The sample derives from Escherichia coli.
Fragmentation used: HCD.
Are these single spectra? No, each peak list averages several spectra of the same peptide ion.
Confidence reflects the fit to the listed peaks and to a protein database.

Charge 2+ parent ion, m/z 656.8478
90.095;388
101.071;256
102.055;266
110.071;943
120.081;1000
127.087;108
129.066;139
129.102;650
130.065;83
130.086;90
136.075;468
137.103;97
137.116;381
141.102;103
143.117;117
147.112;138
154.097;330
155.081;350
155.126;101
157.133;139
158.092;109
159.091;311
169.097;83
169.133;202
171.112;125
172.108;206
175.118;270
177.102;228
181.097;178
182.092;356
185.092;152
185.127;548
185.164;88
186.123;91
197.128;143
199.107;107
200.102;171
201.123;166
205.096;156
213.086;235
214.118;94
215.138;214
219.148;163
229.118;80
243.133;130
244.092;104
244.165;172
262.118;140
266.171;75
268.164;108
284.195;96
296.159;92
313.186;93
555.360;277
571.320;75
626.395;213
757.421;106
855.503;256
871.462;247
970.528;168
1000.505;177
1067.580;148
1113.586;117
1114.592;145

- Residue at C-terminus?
  R, arginine.

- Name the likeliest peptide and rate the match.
  QALENVSTWVR(+10)
Probability: 99%

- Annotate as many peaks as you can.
  185.127 y1 | 182.092 b2-H2O | 159.091 immonium W | 102.055 immonium E | 101.071 a1 | 871.462 y7 | 172.108 a2 | 1000.505 y8 | 200.102 b2 | 1114.592 y9 isotope | 1113.586 y9 | 757.421 y6 | 284.195 y2 | 313.186 b3 | 296.159 b3-NH3 | 571.320 y4

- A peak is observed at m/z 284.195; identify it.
  At m/z 284.195 the ion is y2, which denotes the last 2 residues (VR), charge 1+.

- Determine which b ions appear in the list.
  b2 and b3.